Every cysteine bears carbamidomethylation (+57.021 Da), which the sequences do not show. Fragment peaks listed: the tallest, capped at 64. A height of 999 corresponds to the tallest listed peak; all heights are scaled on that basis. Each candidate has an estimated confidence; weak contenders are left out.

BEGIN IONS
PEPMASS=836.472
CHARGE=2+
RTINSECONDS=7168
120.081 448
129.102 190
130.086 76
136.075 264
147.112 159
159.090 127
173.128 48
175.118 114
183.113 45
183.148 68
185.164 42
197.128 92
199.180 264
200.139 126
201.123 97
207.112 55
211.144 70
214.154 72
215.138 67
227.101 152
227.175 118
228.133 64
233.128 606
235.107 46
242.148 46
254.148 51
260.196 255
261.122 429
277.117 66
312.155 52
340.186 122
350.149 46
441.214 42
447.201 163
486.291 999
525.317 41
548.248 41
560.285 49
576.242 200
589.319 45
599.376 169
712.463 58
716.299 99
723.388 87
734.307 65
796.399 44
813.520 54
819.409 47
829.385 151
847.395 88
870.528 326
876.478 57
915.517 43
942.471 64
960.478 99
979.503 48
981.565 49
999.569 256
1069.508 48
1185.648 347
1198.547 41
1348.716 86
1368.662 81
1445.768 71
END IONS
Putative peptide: unknown

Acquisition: enzyme=trypsin. The fragmentation method was HCD, and the measurements were made on Q Exactive Plus.